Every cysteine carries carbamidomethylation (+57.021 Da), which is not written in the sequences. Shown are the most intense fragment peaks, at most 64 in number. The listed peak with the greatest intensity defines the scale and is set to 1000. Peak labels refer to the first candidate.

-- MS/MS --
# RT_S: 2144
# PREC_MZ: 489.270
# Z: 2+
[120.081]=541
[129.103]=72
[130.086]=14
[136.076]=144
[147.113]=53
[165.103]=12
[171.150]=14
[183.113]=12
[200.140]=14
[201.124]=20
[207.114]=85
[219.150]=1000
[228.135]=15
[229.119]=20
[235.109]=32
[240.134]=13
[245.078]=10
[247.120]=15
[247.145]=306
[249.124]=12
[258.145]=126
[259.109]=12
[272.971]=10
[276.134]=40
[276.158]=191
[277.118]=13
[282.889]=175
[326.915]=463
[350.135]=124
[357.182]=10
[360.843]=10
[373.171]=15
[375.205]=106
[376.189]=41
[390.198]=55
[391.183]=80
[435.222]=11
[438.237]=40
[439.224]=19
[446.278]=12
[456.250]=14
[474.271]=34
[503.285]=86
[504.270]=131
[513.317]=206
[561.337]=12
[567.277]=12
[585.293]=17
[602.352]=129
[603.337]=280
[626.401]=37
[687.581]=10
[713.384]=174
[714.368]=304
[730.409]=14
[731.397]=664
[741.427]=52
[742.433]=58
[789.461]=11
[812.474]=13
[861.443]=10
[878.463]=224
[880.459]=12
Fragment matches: 120.081 = Imm-F; 129.103 = y1-H2O; 130.086 = y1-NH3; 147.113 = y1; 200.140 = internal QV-CO; 201.124 = internal LN[+0.9840]-CO; 219.150 = a2; 228.135 = internal QV; 229.119 = internal LN[+0.9840]; 245.078 = internal N[+0.9840]E; 247.145 = b2; 258.145 = y2-H2O; 276.134 = internal FQ; 276.158 = y2; 373.171 = y3-H2O; 375.205 = b3; 391.183 = y3; 446.278 = a4; 456.250 = internal QVLN[+0.9840]; 474.271 = b4; 504.270 = y4; 603.337 = y5; 713.384 = y6-H2O; 714.368 = y6-NH3; 731.397 = y6; 861.443 = y7-NH3; 878.463 = y7
Peptide call: VFQVLN[+0.9840]EK
Match confidence: almost certain
PTMs: deamidation on N6; Formula: C45H72N10O14; Matched intensity: 69%; Taxon: Homo sapiens; Observed mass: 976.525 Da

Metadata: The sample was sourced from Homo sapiens. Cleaved with trypsin. The fragments were produced by HCD.